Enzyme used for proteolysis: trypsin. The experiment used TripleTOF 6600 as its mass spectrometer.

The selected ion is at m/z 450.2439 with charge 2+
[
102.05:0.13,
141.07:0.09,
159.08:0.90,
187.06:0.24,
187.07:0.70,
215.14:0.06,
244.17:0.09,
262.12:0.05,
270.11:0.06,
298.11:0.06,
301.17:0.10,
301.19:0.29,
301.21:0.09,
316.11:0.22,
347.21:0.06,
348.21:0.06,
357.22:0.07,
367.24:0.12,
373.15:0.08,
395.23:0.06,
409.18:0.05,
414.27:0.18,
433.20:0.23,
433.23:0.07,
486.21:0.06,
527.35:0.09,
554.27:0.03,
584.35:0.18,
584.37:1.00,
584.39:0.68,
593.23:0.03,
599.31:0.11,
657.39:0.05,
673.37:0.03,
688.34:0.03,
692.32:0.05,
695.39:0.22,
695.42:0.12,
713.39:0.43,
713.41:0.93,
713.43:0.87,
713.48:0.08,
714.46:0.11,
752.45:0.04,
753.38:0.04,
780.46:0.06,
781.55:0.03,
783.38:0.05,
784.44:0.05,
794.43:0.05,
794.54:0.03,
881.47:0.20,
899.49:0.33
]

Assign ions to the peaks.
y2+ +PK 244.17 | y3+ +G 301.19 | y4+ +L 414.27 | y5+ +L 527.35 | y6+ +G 584.37 | y7+ +E 713.41 | y7++ 357.22 | y8+ +A 784.44 | b2+ +DA 187.07 | b3+ +E 316.11 | b6+ +GLL 599.31 | b8+ +GP 753.38 | y7-H2O++ 348.21 | a2+ 159.08 | parent+ 899.49 | immonium E 102.05

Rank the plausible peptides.
DAEGLLGPK (confidence 99%)

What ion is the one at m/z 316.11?
m/z 316.11 is assigned as b3+, that is, the first 3 residues (DAE), charge 1+.

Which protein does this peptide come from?
Ras family protein (T265_13554, A0A074ZNC1), residues 67 to 75.